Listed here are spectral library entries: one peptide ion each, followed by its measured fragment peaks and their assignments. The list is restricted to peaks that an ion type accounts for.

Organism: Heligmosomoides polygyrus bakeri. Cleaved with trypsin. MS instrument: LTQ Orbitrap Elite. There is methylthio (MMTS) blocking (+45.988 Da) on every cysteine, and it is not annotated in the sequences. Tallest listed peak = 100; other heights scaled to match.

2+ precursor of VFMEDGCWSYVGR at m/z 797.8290
104.052 11 M immonium
120.080 38 F immonium
136.075 7 Y immonium
159.091 3 W immonium
175.119 5 y(1)
219.149 100 a(2)
232.138 31 y(2)
245.076 2 int. ED
247.144 96 b(2)
251.121 18 int. FM-CO
261.090 16 int. ME
279.116 9 int. FM
331.209 13 y(3)
378.187 9 b(3)
408.159 6 int. FME
479.231 2 a(4)
494.273 12 y(4)
507.223 3 b(4)
523.187 4 int. FMED
581.304 25 y(5)
674.760 4 y(11)^2
767.385 23 y(6)
916.381 12 y(7)
973.402 40 y(8)
1088.430 55 y(9)
1199.462 6 y(10)-H2O
1217.471 56 y(10)
1330.498 3 y(11)-H2O
1348.512 57 y(11)
1495.580 6 y(12)
Chance of being right: 99%